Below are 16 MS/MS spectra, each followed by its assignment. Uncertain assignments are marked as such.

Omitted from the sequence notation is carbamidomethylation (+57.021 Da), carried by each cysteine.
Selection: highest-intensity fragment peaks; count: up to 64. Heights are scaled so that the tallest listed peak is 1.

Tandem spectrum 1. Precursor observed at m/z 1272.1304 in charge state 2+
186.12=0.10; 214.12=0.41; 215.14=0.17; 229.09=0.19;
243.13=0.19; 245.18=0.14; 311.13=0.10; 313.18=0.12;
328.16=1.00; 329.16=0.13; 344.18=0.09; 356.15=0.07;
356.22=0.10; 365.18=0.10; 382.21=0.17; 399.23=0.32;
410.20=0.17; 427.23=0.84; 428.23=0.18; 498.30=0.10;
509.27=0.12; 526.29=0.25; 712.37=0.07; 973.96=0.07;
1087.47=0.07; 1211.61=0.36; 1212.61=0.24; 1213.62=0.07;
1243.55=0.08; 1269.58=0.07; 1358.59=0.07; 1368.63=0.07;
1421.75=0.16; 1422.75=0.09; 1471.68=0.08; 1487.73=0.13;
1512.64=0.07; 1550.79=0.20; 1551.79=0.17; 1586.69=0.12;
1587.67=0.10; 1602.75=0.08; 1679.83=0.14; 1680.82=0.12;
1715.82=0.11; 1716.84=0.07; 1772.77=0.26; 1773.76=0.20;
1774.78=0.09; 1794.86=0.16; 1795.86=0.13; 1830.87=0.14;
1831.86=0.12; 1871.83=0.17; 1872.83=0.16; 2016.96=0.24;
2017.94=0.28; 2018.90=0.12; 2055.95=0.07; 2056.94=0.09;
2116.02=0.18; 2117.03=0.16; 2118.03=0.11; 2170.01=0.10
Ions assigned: none made
Matches: unassigned

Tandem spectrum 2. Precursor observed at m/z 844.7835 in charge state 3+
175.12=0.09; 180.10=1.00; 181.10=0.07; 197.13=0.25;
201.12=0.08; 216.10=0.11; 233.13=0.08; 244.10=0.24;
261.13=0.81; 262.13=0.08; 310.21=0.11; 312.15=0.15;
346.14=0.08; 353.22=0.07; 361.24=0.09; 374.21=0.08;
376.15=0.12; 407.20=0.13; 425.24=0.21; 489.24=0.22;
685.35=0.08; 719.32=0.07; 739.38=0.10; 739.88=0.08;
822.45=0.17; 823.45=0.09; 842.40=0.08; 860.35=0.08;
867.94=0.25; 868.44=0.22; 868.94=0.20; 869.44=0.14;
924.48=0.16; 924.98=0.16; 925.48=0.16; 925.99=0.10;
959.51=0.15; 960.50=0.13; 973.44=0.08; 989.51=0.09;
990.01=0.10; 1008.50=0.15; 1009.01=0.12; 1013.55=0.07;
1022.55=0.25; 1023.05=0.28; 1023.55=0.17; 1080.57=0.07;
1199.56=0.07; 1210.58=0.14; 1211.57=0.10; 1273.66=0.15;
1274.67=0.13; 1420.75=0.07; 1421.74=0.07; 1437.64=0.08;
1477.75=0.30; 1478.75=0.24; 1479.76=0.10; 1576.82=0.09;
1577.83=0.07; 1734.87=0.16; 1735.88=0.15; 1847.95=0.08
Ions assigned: none made
Matches: no reliable match

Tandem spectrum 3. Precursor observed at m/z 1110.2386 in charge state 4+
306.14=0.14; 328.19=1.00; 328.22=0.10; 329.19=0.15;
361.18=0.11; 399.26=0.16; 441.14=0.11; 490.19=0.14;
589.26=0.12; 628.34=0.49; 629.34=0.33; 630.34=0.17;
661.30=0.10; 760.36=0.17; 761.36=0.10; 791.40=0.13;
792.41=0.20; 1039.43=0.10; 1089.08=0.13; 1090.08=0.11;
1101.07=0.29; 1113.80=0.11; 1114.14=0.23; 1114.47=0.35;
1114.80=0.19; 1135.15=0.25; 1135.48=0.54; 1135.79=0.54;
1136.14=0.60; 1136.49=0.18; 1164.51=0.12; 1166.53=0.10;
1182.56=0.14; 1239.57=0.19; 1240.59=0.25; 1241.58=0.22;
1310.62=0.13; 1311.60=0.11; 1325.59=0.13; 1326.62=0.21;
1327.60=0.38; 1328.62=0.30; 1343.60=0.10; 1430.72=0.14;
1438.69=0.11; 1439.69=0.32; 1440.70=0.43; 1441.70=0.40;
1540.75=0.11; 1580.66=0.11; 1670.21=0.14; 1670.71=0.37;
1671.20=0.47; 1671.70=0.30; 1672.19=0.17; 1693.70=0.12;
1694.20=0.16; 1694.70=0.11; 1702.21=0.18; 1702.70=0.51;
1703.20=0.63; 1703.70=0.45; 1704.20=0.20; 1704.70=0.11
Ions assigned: none made
Matches: unassigned

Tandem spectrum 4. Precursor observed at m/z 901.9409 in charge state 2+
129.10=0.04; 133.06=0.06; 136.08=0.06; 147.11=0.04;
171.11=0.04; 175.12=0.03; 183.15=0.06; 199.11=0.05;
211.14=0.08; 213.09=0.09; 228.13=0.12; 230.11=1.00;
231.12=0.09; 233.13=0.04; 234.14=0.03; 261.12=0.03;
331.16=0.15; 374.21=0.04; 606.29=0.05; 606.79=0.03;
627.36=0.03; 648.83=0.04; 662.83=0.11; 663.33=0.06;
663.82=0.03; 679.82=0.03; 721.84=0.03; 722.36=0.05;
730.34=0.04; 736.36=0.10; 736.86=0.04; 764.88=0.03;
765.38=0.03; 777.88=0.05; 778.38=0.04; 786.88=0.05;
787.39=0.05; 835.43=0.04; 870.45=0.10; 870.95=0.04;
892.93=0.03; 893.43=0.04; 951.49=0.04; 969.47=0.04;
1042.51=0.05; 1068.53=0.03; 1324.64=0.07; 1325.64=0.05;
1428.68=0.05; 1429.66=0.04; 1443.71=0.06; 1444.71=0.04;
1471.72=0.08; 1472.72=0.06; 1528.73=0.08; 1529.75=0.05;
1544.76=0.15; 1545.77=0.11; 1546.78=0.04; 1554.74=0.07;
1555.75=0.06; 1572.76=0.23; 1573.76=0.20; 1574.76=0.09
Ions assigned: none made
Matches: unassigned

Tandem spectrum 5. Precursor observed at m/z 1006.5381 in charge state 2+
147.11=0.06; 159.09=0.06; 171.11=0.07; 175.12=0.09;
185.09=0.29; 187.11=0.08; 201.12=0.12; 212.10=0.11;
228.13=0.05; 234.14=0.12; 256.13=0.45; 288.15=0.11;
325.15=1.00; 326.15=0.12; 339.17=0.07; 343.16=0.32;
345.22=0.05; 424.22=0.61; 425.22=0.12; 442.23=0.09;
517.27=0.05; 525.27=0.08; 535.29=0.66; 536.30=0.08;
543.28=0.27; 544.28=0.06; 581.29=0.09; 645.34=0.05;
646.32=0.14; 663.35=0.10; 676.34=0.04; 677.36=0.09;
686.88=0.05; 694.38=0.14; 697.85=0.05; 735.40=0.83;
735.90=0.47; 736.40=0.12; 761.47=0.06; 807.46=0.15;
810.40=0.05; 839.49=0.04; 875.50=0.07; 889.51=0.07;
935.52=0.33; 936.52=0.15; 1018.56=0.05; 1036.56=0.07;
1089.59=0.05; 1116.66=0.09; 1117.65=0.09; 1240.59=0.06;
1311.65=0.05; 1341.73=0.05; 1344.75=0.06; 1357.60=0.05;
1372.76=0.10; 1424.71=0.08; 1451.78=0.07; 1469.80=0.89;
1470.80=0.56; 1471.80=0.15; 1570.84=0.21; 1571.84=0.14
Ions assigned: none made
Matches: no peptide assigned

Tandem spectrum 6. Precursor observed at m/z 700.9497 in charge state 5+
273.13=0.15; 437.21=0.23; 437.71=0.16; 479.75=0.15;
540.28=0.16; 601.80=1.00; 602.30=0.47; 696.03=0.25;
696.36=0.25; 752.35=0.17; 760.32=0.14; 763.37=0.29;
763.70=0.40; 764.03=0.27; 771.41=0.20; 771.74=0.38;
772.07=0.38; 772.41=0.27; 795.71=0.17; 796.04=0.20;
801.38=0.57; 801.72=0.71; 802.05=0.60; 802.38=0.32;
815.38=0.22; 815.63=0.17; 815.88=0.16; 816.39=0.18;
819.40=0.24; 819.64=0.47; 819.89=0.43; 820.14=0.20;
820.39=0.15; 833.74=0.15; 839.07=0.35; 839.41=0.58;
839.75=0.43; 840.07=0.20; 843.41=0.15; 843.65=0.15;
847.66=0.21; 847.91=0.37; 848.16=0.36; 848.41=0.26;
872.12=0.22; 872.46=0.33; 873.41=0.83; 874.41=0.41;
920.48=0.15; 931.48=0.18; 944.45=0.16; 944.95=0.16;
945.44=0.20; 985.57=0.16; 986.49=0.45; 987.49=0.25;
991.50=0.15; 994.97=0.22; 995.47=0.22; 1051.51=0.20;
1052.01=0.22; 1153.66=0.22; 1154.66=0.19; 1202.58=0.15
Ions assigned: none made
Matches: not identified

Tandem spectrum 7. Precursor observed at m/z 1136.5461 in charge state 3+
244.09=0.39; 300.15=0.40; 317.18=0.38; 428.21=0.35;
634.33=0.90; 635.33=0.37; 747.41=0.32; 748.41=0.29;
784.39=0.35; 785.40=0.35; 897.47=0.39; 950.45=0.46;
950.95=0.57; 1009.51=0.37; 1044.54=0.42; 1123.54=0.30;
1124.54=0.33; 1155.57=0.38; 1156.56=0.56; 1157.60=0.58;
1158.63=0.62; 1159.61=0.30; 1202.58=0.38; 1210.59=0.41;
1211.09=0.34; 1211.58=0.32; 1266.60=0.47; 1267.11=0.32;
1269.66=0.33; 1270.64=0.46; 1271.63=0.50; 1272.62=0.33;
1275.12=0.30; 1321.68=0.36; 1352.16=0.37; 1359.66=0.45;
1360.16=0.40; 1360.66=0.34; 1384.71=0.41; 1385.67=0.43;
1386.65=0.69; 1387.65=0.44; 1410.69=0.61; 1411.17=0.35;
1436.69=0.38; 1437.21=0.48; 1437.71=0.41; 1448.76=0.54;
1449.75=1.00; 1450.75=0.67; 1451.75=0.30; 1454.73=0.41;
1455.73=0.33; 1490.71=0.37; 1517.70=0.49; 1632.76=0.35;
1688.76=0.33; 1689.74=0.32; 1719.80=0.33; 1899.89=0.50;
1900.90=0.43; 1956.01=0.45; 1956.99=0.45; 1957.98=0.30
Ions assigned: none made
Matches: unknown

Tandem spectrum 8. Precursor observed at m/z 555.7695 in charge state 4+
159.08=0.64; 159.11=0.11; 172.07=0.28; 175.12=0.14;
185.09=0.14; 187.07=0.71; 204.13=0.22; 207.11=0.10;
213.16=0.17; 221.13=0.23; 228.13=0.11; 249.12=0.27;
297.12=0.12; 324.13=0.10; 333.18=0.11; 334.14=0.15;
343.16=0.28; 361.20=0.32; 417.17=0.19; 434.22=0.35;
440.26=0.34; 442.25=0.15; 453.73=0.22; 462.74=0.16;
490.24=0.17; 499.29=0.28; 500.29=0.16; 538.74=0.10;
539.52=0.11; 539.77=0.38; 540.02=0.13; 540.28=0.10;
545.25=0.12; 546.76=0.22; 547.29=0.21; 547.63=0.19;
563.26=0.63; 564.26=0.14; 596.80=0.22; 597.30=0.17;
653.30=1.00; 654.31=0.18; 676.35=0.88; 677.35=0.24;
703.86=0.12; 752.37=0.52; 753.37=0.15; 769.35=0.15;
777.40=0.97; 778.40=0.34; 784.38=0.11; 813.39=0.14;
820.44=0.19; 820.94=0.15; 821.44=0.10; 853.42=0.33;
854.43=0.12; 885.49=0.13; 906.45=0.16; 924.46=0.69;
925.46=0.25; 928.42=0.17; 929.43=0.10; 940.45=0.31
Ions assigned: none made
Matches: unassigned

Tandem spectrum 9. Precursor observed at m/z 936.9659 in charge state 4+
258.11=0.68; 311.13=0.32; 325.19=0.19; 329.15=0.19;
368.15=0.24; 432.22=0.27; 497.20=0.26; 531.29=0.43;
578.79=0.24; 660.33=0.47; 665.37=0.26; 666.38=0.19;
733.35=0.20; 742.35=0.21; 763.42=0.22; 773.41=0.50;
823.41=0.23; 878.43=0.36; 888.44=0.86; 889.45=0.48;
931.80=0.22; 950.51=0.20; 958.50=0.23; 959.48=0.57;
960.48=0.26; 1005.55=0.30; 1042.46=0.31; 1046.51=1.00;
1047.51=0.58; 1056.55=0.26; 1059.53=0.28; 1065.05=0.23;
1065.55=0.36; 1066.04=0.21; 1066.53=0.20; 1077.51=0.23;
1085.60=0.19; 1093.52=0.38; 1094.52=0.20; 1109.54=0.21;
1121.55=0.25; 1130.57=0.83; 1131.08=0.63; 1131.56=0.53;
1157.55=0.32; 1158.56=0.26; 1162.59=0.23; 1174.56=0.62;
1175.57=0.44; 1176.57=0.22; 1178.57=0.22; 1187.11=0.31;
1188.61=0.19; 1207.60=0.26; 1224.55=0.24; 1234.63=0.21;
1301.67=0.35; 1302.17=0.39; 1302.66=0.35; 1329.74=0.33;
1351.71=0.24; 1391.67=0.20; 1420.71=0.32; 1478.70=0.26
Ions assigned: none made
Matches: no peptide assigned

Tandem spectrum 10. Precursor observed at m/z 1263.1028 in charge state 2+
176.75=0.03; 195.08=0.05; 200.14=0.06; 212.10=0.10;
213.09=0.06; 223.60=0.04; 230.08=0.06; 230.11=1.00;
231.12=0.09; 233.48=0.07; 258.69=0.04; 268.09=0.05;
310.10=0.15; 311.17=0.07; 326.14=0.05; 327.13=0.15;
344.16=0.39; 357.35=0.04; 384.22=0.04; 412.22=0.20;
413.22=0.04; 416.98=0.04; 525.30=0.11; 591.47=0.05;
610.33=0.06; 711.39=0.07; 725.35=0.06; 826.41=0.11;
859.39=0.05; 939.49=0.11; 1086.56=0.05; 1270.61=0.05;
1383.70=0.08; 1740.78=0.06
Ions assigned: none made
Matches: no confident match

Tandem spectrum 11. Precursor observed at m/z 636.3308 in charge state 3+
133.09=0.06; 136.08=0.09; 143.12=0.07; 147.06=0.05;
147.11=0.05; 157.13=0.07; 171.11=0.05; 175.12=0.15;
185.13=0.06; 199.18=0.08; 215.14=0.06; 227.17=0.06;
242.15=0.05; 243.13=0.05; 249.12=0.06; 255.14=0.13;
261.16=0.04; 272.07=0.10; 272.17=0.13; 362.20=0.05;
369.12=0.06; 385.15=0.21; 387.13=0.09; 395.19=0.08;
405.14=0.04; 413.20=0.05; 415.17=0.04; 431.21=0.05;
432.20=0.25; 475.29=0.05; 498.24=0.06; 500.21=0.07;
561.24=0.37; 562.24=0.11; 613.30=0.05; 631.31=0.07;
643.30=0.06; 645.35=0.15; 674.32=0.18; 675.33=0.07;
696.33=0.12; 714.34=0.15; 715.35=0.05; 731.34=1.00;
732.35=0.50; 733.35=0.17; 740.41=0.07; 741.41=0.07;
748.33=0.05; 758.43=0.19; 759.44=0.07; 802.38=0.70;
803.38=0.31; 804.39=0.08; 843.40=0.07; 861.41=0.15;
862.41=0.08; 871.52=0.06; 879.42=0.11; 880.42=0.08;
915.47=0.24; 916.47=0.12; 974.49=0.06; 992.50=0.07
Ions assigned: 147.11 y1 +K, 992.50 y7, 740.41 y11^2+, 136.08 b2^2+ +RI, 731.34 b6, 802.38 b7 +A, 915.47 b8 +L, 714.34 b6-NH3, 242.15 a2, 715.35 b6-NH3 isotope, 732.35 b6 isotope, 803.38 b7 isotope, 916.47 b8 isotope
Matches:
* RISAFRALQHSY(ph)LHK, probability 0.50
* RISAFRALQHS(ph)YLHK, probability 0.35

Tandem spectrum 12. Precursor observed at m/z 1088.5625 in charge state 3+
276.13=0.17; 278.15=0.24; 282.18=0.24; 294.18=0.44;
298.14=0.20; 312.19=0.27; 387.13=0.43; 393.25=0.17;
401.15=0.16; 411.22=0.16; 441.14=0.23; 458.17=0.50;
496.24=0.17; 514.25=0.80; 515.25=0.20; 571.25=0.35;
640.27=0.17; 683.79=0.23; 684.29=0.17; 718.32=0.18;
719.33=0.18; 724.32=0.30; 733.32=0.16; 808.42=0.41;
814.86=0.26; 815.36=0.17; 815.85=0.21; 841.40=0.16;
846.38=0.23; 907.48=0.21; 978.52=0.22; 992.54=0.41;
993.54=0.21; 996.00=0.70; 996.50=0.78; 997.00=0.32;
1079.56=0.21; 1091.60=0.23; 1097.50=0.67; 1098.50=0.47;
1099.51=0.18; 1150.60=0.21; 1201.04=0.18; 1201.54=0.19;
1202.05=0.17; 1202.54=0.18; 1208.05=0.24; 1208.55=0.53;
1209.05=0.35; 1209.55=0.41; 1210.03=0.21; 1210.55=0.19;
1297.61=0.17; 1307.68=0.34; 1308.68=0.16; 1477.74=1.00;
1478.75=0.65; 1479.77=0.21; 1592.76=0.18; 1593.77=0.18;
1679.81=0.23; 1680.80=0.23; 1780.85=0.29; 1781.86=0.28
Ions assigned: none made
Matches: no peptide assigned

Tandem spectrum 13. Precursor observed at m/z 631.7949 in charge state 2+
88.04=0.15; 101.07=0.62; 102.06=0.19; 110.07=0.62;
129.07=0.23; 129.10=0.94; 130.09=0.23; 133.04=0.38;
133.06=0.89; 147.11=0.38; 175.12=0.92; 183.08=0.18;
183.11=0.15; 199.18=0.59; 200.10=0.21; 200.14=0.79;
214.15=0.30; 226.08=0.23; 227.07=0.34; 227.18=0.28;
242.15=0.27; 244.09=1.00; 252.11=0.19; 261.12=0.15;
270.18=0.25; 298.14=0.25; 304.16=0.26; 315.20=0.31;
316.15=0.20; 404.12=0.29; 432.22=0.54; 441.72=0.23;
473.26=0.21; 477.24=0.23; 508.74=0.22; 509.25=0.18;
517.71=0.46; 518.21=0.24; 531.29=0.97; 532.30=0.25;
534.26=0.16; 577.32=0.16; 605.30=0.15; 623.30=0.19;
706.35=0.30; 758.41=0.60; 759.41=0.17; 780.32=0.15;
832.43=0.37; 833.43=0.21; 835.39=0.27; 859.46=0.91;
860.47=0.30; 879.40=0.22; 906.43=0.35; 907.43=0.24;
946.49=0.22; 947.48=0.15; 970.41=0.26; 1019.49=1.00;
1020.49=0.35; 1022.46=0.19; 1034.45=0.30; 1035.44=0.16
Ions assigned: 175.12 y1 +R, 832.43 y6, 947.48 y7 +D, 244.09 b2 +KD, 315.20 b3 +A, 906.43 b8, 534.26 y4-H3PO4, 226.08 b2-H2O, 227.07 b2-NH3, 298.14 b3-NH3, 101.07 a1, 833.43 y6 isotope, 907.43 b8 isotope
Matches:
* KDADSIYLT(ph)R via the M+1 peak, probability 0.85
* KDADSIY(ph)LTR via the M+1 peak, probability 0.10
Monoisotopic mass: 1260.5751 Da

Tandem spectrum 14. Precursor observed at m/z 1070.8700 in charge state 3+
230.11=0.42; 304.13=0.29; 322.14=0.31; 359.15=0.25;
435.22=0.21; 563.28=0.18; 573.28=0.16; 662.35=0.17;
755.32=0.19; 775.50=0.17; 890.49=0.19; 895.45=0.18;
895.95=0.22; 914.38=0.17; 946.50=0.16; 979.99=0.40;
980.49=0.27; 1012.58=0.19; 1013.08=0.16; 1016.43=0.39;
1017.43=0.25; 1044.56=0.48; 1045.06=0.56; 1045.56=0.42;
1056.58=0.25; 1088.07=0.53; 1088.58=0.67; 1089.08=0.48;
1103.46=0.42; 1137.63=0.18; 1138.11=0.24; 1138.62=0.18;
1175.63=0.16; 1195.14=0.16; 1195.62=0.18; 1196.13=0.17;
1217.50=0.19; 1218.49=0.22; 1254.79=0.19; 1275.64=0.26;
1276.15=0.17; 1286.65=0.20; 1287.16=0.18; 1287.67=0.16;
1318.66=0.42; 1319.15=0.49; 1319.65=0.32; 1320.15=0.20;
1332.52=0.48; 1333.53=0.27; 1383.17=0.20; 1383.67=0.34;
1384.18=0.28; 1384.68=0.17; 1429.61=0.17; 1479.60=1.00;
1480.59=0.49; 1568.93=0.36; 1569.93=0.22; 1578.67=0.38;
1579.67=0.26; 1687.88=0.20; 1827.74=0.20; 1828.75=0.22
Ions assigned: none made
Matches: unknown

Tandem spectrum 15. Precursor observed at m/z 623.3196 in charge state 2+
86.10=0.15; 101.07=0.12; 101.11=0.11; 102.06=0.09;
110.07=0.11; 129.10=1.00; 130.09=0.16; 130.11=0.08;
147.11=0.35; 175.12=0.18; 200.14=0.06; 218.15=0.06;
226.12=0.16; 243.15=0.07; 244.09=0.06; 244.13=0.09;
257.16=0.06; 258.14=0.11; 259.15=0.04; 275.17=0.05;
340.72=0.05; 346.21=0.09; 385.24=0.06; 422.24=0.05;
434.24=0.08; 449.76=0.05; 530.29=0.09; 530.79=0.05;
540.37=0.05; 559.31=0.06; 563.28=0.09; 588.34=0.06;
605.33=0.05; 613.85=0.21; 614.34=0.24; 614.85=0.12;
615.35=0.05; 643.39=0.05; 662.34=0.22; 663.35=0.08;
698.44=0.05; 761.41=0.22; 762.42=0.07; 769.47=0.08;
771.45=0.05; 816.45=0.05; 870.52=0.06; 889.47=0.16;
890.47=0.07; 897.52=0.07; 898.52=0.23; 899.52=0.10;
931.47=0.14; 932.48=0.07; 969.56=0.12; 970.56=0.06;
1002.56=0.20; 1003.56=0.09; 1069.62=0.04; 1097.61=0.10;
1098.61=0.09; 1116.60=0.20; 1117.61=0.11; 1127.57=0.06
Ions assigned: 147.11 y1 +K, 761.41 y5, 889.47 y6 +K, 1002.56 y7 +L, 530.29 y8^2+ +G, 1116.60 y9 +G, 243.15 b3 +KGG, 969.56 b8, 129.10 y1-H2O, 258.14 y2-H2O, 226.12 b3-NH3, 101.07 a1, 613.85 p-H2O^2+, 86.10 imm. L/I, 762.42 y5 isotope, 890.47 y6 isotope, 970.56 b8 isotope, 1003.56 y7 isotope, 1117.61 y9 isotope
Matches:
* KGGLKELY(ph)EK via the M+1 peak, probability 0.99
Monoisotopic mass: 1243.6214 Da

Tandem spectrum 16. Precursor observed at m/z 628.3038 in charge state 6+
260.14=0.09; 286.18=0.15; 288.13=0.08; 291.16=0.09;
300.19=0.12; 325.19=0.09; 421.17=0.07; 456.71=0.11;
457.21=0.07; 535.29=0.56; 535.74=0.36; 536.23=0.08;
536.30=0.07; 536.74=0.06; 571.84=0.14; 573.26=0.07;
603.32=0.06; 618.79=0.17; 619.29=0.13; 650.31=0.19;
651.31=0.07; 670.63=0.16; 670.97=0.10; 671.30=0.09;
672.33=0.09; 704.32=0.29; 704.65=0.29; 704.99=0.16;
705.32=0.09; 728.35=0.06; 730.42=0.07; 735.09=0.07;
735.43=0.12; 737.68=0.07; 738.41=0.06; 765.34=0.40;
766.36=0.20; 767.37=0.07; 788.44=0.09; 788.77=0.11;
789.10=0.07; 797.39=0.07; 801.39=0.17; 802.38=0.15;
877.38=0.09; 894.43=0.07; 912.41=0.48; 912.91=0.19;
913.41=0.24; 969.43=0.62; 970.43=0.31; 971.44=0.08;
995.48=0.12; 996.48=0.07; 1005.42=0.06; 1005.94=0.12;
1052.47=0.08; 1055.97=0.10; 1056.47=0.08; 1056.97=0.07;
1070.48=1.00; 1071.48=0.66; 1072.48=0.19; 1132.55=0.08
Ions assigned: none made
Matches: unknown

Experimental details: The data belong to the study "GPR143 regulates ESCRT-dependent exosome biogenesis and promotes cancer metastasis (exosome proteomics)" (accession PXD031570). Sample organism: Homo sapiens. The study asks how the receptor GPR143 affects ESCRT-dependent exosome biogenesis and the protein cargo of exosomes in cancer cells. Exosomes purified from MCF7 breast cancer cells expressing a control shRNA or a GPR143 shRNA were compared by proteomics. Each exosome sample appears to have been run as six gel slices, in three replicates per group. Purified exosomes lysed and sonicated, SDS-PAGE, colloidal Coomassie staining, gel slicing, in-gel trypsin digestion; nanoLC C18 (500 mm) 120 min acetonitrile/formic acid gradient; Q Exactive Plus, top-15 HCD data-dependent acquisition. Fragments were measured at unit resolution, so match them within 0.5 m/z.